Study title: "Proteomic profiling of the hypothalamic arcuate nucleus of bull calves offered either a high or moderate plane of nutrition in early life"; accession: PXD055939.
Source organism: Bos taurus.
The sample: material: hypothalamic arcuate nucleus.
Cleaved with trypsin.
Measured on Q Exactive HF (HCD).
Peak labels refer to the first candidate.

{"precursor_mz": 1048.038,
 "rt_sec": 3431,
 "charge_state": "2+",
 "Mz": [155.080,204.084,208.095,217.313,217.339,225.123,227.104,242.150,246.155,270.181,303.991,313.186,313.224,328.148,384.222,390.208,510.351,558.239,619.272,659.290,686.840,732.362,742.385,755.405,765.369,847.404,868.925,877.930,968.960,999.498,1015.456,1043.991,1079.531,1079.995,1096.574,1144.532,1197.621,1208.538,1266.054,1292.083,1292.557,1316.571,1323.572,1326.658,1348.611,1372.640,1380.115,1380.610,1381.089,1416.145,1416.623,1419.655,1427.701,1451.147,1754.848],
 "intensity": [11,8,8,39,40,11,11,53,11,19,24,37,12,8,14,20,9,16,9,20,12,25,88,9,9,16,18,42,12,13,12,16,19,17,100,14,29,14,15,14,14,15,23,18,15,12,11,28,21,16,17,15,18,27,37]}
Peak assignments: y2 246.155, b3 270.181, internal PET 328.148, internal PETTE 558.239, internal PETTET 659.290, y7 742.385, y17-H2O^2 868.925, y17^2 877.930, b10 999.498, y11-NH3 1079.531, y13 1326.658, y14 1427.701, y17 1754.848
Ranking:
  VGLAPETTETPTGVPEAAQAR (fairly confident, 90%)
Elemental formula: C89H147N25O33
Intensity explained: 28%
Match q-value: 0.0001
From protein: PAXIP1 associated glutamate rich protein 1 (PRRT2, A0AAA9TQS6)
Order taken from the database: V1-L3, P5-T7, E9-T10, P11-V14, P15-Q19, A20-R21
Apparently also in the isolation window: LQAALDDEEAGGRPAM[Oxidation]EPGNGSLDLGGDSAGR (3+), giving b2 242.150, b3 313.186, b4 384.222, y4 390.208, y8 732.362, y15 1372.640